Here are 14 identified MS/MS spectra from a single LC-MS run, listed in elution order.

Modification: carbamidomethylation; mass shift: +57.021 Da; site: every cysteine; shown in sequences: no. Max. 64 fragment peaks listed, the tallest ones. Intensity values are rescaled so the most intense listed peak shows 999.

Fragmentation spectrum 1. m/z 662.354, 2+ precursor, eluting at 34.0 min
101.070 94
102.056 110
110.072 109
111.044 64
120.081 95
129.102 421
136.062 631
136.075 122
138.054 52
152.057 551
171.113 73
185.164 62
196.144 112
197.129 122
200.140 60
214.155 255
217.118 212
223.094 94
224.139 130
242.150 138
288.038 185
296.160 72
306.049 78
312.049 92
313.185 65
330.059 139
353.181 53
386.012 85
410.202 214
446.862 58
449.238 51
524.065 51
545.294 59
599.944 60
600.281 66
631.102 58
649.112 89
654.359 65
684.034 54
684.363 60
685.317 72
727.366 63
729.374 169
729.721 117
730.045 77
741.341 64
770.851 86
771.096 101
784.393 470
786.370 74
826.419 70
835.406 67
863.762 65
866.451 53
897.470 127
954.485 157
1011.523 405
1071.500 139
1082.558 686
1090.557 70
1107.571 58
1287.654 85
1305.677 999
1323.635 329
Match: QLAGGIGERPQPT (prob. 99%)
Assignments: y2 (217.118), y6 (727.366), y7 (784.393), y8 (897.470), y8^2+ (449.238), y9 (954.485), y10 (1011.523), y11 (1082.558), b2 (242.150), b3 (313.185), b11 (1107.571), y1-18 (102.056), b2-18 (224.139), b3-17 (296.160), b4-17 (353.181), b5-17 (410.202), b11-17 (1090.557), b11-18^2+ (545.294), a1 (101.070), a2 (214.155)

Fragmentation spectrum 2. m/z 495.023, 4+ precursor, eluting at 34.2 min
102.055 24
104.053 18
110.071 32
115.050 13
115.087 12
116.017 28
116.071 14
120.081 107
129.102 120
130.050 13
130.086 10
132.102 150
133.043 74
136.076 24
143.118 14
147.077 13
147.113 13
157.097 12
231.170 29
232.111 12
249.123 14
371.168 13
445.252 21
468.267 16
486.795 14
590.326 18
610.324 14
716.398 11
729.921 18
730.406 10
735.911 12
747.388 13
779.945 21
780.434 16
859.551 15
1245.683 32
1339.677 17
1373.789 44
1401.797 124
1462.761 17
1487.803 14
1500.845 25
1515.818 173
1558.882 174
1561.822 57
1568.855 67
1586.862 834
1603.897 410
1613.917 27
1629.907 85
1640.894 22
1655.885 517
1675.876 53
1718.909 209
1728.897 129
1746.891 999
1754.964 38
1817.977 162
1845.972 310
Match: FSRRAEEKIKGVGGACVL (prob. 90%)
Assignments: y1 (132.102), y2 (231.170), b6 (747.388), b10 (1245.683), b12 (1401.797), b13^2+ (729.921), b14 (1515.818), b15 (1586.862), b16 (1746.891), b17 (1845.972), b15-18 (1568.855), b16-18 (1728.897), a12 (1373.789), a15 (1558.882), a16 (1718.909), a17 (1817.977), int GG (115.050), int GV-28 (129.102), int GV (157.097), E immonium (102.055), F immonium (120.081), C(cam) immonium (133.043)

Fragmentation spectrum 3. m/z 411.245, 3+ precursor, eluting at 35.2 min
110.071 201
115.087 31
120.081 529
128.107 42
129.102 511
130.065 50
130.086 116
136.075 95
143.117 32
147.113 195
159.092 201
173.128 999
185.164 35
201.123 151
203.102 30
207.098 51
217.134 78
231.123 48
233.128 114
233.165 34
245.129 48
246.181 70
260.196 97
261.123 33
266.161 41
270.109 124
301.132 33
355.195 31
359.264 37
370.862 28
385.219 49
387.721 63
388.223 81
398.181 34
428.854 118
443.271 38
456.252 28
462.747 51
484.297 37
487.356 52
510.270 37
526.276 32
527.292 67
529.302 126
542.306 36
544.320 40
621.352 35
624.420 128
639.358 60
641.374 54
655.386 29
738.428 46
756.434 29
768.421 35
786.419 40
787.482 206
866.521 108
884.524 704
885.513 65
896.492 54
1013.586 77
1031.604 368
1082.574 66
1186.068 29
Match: SLFPYHKIVK (prob. 99%)
Assignments: y1 (147.113), y2 (246.181), y3 (359.264), y4 (487.356), y5 (624.420), y6 (787.482), y7 (884.524), y8 (1031.604), b2 (201.123), y1-18 (129.102), y1-17 (130.086), a2 (173.128), int FP-28 (217.134), int PY-28 (233.128), int FP (245.129), int PY (261.123), int HK (266.161), int YH (301.132), int PYH (398.181), int PYHK (526.276), int YHKI (542.306), int PYHKI (639.358), int PYHKIV (738.428), H immonium (110.071), F immonium (120.081), Y immonium (136.075)

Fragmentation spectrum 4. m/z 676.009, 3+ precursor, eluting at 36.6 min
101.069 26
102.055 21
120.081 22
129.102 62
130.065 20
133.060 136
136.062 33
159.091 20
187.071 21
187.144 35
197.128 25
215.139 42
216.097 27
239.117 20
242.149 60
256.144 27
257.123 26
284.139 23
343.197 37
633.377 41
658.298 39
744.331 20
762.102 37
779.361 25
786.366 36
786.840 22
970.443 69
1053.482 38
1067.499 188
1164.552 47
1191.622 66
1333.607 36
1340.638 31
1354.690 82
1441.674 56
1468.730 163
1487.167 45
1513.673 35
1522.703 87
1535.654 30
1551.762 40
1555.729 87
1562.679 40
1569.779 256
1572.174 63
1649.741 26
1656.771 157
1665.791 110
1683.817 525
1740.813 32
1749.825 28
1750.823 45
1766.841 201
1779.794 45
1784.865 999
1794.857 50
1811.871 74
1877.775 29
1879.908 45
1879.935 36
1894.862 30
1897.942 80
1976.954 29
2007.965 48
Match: GAITNTNYGICLDSRRSK (prob. 99%)
Assignments: y5 (633.377), y10 (1191.622), y11 (1354.690), y12 (1468.730), y13 (1569.779), y14 (1683.817), y15 (1784.865), y16 (1897.942), b3 (242.149), b4 (343.197), b17 (1879.908), y1-18 (129.102), y13-18 (1551.762), y15-18 (1766.841), y16-18 (1879.935), a2 (101.069), int IT-28 (187.144), int IT-18 (197.128), int IT (215.139), int TN (216.097)

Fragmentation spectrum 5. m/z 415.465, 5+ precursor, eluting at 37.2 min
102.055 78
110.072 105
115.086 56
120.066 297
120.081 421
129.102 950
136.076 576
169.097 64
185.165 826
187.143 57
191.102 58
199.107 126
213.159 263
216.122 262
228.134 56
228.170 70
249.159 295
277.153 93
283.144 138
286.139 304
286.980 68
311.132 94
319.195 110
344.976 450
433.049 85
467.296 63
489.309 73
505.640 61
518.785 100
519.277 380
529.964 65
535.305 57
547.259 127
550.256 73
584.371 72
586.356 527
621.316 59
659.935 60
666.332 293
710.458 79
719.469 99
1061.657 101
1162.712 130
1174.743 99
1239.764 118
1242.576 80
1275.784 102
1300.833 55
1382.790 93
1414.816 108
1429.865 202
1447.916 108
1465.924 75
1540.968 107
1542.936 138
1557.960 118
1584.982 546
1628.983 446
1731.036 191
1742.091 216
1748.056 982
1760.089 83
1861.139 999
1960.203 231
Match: LVLYFKLRPKKTPAVKAT (prob. 99%)
Assignments: y1 (120.066), y2 (191.102), y3 (319.195), y6 (586.356), y13^2+ (719.469), y15 (1748.056), y16 (1861.139), y17 (1960.203), b2 (213.159), b4 (489.309), b13 (1584.982), y1-18 (102.055), y13-18^2+ (710.458), y15-17 (1731.036), a2 (185.165), int PA (169.097), int TP (199.107), int VK (228.170), int LY-28 (249.159), int LY (277.153), int PAVKA (467.296), F immonium (120.081), Y immonium (136.076)

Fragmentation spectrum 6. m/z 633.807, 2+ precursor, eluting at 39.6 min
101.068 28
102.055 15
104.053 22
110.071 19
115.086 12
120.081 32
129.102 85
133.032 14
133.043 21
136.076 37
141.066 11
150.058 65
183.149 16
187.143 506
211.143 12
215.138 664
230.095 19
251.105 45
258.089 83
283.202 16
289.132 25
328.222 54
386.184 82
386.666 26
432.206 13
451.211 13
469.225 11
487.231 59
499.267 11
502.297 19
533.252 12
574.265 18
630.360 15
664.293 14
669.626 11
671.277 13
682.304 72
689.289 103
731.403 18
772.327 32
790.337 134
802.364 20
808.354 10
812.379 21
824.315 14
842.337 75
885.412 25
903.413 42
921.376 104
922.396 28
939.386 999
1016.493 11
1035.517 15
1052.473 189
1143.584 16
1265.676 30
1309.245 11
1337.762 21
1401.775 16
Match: TLLPCKTSDTM (prob. 98%)
Assignments: y1 (150.058), y2 (251.105), y6 (682.304), y7 (842.337), y8 (939.386), y9 (1052.473), b2 (215.138), b3 (328.222), y6-18 (664.293), y8-18 (921.376), a2 (187.143), int LP-28 (183.149), int LP (211.143), int PC-28 (230.095), int PC (258.089), int CK (289.132), int PCK (386.184), int KTSD (432.206), int PCKT (487.231), int LPCK (499.267), int PCKTS (574.265), int PCKTSD (689.289), M immonium (104.053), C(cam) immonium (133.043)

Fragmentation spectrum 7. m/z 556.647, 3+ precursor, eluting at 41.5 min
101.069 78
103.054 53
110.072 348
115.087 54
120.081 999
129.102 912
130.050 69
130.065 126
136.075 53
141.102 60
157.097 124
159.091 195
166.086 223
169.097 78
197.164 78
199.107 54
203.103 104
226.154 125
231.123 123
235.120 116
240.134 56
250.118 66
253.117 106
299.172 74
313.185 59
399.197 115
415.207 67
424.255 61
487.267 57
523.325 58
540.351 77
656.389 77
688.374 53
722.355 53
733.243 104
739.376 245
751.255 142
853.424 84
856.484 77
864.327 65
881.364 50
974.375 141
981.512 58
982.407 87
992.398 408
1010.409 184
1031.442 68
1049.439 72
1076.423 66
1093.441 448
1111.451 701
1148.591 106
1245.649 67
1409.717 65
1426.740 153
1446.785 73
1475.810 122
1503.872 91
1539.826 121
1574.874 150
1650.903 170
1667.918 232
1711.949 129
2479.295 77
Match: KIAQVFKNPKFNSF (prob. 99%)
Assignments: y1 (166.086), y2 (253.117), y6 (739.376), y7 (853.424), y8 (981.512), y12 (1426.740), y13 (1539.826), b5 (540.351), y6-17 (722.355), y12-17 (1409.717), b4-17 (424.255), b5-17 (523.325), precursor (1667.918), int AQV (299.172), int IAQ (313.185), int FKNP (487.267), Q immonium (101.069), F immonium (120.081)

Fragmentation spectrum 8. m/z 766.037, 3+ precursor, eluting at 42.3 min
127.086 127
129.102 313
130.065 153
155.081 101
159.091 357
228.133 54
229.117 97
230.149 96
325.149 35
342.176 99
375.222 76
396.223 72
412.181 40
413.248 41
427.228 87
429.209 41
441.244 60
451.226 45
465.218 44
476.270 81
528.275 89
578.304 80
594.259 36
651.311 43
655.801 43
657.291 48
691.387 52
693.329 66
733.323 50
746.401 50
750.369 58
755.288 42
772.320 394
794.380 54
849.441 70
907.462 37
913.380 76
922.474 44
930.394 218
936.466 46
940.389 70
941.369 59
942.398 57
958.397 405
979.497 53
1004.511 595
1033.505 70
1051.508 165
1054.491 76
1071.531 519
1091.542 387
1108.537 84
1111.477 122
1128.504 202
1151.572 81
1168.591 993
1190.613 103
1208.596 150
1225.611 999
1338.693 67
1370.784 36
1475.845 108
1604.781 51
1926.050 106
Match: NGKDQNDWIGPPNNNGVTKEV (prob. 99%)
Assignments: y3 (375.222), y4 (476.270), y7 (746.401), y10 (1071.531), y11 (1168.591), y12 (1225.611), y13 (1338.693), b6 (657.291), b7 (772.320), b8 (958.397), b10 (1128.504), y2-18 (229.117), y11-17 (1151.572), y12-17 (1208.596), y19-17^2+ (1054.491), b7-17 (755.288), b8-18 (940.389), b8-17 (941.369), b10-17 (1111.477), int GP-28 (127.086), int GP (155.081), int TK (230.149), int GKDQ (429.209), int PPNNNG (594.259), W immonium (159.091)
Likely interfering peptide: GGVQVSPPNENVVVH (2+), giving b4 (342.176), b5 (441.244), b6 (528.275), y8 (907.462), y9 (1004.511), y10 (1091.542), y11 (1190.613)

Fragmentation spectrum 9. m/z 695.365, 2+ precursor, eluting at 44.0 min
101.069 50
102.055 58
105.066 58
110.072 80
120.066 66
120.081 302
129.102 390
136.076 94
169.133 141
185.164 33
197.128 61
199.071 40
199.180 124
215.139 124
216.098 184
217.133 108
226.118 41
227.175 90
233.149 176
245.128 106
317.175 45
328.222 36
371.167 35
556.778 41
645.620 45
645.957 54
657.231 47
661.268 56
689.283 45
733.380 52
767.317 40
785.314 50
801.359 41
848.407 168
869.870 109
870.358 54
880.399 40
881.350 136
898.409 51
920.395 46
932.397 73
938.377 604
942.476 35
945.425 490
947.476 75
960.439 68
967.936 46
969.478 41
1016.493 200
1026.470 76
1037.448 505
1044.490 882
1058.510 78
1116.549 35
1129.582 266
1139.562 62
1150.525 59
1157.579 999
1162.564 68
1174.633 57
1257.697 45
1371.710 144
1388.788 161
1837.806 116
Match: SQETVREDVLLT (prob. 90%)
Assignments: y1 (120.066), y2 (233.149), y10 (1174.633), b2 (216.098), b8 (945.425), b9 (1044.490), b10 (1157.579), y1-18 (102.055), y2-18 (215.139), y3-18 (328.222), b2-17 (199.071), b10-18 (1139.562), a10 (1129.582)

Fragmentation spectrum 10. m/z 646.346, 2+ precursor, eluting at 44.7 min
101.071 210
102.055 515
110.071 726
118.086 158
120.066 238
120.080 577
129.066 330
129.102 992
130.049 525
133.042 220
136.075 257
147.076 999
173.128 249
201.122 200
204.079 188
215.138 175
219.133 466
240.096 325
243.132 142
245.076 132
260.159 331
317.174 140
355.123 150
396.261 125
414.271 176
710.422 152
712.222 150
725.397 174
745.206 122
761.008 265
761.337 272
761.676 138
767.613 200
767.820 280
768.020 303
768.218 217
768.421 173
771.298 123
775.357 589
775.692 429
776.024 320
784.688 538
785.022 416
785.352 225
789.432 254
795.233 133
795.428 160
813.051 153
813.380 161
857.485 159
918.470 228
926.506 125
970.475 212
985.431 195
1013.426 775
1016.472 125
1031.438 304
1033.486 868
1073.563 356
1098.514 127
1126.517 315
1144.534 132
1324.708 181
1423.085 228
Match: KLATPAQFSETV (prob. 90%)
Assignments: y1 (118.086), y2 (219.133), b4 (414.271), b7 (710.422), b8 (857.485), b10 (1073.563), y2-18 (201.122), y10-17 (1033.486), b4-18 (396.261), b9-18 (926.506), Q immonium (101.071), E immonium (102.055), F immonium (120.080)

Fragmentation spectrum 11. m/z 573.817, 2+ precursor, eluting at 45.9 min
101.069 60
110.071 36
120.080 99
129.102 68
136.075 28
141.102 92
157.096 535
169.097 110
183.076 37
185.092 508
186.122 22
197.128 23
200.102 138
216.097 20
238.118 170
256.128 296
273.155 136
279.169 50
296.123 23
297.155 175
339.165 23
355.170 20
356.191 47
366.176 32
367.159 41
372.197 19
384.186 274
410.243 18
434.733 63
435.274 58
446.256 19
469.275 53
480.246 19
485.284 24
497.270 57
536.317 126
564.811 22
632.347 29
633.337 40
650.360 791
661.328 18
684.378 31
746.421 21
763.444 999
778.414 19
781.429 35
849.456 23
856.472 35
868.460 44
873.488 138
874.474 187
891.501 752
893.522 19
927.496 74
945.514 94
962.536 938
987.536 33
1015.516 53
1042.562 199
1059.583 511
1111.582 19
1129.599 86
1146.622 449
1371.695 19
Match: SPAQINTRFL (prob. 99%)
Assignments: y2 (279.169), y3 (435.274), y4 (536.317), y5 (650.360), y6 (763.444), y7 (891.501), y7^2+ (446.256), y8 (962.536), y9 (1059.583), b2 (185.092), b3 (256.128), b4 (384.186), b5 (497.270), b8 (868.460), b8^2+ (434.733), y5-18 (632.347), y5-17 (633.337), y6-17 (746.421), y7-18 (873.488), y7-17 (874.474), y8-17 (945.514), y9-17 (1042.562), b3-18 (238.118), b4-18 (366.176), b4-17 (367.159), b5-17 (480.246), a2 (157.096), a4 (356.191), a5 (469.275), precursor-18^2+ (564.811), precursor (1146.622), int PA-28 (141.102), int PA (169.097), int AQ (200.102), int NT (216.097), int PAQ (297.155), int NTR (372.197), int INTR (485.284), F immonium (120.080)

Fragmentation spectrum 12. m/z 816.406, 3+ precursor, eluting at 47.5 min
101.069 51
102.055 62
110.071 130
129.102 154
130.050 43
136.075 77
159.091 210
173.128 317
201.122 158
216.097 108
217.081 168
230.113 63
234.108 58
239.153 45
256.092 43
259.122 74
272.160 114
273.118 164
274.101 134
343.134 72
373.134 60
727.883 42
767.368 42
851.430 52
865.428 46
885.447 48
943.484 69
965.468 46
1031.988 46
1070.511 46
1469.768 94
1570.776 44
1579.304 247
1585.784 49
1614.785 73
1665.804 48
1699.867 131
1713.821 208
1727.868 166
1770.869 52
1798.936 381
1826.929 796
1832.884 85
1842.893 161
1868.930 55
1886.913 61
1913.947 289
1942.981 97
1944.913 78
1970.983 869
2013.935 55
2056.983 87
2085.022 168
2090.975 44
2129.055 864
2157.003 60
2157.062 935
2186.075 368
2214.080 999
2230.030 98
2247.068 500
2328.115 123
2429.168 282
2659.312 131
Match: TVALPRSCPSAGTRCLVSGWGNT (prob. 99%)
Assignments: y2 (234.108), y21 (2247.068), b2 (201.122), b3 (272.160), b14^2+ (727.883), b15 (1614.785), b16 (1727.868), b17 (1826.929), b18 (1913.947), b19 (1970.983), b20 (2157.062), b21 (2214.080), b22 (2328.115), y1-18 (102.055), y2-18 (216.097), y2-17 (217.081), y3-18 (273.118), y3-17 (274.101), y21-17 (2230.030), b20-17^2+ (1070.511), a2 (173.128), a16 (1699.867), a17 (1798.936), a19 (1942.981), a20 (2129.055), a21 (2186.075), int AGT (230.113), W immonium (159.091)

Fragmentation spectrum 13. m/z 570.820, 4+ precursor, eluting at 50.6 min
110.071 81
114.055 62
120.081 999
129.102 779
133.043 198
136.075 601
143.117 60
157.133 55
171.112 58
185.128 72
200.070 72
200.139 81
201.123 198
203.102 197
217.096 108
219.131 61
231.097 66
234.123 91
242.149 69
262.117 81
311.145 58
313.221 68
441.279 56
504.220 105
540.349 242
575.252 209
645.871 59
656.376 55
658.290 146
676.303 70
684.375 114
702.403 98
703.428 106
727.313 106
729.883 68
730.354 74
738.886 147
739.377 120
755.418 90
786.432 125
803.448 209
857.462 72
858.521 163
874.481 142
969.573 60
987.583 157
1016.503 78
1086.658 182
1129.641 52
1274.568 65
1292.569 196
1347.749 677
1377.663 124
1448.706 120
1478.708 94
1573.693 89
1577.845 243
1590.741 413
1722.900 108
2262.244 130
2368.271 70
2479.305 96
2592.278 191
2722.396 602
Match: AKLGAVYTEGGFVEGVNKKLSL (prob. 90%)
Assignments: y2 (219.131), y8 (858.521), y9 (987.583), y10 (1086.658), y12^2+ (645.871), y13 (1347.749), y15 (1577.845), b2 (200.139), b3 (313.221), b5 (441.279), b6 (540.349), y2-18 (201.123), y9-18 (969.573), y14-18^2+ (729.883), y16-18 (1722.900), b8-18 (786.432), int LGA (242.149), int GGF (262.117), F immonium (120.081), Y immonium (136.075)

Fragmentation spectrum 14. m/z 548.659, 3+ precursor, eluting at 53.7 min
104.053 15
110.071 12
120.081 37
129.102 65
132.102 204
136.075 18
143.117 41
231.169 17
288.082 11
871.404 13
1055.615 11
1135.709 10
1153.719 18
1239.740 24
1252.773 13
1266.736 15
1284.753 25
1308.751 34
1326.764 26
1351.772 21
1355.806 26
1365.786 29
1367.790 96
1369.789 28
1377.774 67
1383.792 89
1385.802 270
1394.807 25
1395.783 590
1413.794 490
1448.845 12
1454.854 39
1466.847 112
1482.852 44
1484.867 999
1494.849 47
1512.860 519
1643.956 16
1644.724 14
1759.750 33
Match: [Acetyl]-SMLRLQKRLASSVL (prob. 90%)
Assignments: y1 (132.102), y2 (231.169), b8 (1055.615), b10 (1239.740), b11 (1326.764), b12 (1413.794), b13 (1512.860), y11-18 (1252.773), b11-18 (1308.751), b12-18 (1395.783), b13-18 (1494.849), a12 (1385.802), a13 (1484.867), precursor (1643.956), M immonium (104.053)

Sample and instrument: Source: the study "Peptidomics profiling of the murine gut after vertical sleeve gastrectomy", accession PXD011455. organism=Mus musculus. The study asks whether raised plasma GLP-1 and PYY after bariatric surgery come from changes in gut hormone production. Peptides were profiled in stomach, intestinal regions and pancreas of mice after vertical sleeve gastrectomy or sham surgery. Conditions of this sample: extract: 80% acetonitrile supernatant, HLB solid phase extraction, reduced and alkylated peptides. The workflow contained no protease digestion step. The experiment used Q Exactive as its mass spectrometer.